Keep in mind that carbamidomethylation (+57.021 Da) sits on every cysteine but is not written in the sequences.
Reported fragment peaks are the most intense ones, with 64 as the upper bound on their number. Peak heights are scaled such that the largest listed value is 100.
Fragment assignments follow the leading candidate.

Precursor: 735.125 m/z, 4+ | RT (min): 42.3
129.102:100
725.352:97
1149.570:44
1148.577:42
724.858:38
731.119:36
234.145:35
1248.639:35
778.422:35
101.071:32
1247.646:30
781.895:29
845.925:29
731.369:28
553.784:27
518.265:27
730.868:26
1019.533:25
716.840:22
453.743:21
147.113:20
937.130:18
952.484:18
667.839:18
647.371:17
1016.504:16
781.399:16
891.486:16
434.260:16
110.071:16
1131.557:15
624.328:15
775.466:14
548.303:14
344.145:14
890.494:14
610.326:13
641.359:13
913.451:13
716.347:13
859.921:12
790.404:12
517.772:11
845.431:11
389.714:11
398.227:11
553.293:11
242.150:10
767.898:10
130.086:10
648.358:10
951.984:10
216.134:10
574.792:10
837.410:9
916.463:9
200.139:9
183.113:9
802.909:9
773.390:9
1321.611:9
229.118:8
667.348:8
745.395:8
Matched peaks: Q immonium 101.071 | H immonium 110.071 | y1-H2O 129.102 | y1-NH3 130.086 | y1 147.113 | b2-NH3 183.113 | b2 200.139 | y2-H2O 216.134 | internal LD 229.118 | y2 234.145 | internal LQ 242.150 | internal LDD 344.145 | b7++ 389.714 | y4 434.260 | b8++ 453.743 | b9++ 518.265 | y5 548.303 | b5-NH3 553.293 | b10++ 553.784 | y10++ 574.792 | b11++ 610.326 | y11++ 624.328 | b6 641.359 | y6 647.371 | b12++ 667.839 | b13-H2O++ 716.347 | b13-NH3++ 716.840 | b13++ 725.352 | precursor-NH3++++ 730.868 | precursor-NH3++++ iso1 731.119 | precursor-NH3++++ iso2 731.369 | y7 775.466 | b7 778.422 | b14++ 781.895 | b15-NH3++ 837.410 | b15++ 845.925 | y15++ 859.921 | y8 890.494 | y24+++ 913.451 | y16++ 916.463 | y25+++ 937.130 | y17++ 951.984 | y17++ iso1 952.484 | y18++ 1016.504 | y9 1019.533 | y10-NH3 1131.557 | y10 1148.577 | y11 1247.646 | y11 iso1 1248.639
Peptide: KALQEAHQQ(+0.98)ALDDLQVEEDKVNSLSK [95%]
Elemental formula: C124H205N35O47
Matched intensity: 83%
Cleavages seen: 21 of 25
Species: Homo sapiens
Measured neutral mass: 2936.471 Da

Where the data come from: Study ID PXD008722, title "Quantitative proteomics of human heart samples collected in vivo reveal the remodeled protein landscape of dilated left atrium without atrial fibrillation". In terms of species, the sample is from Homo sapiens. Experimental condition: material: right atrium biopsy; clinical group: mitral valve regurgitation; fraction: 11. Protease for the digest: trypsin. Tandem mass spectra were obtained on Q Exactive by means of HCD fragmentation.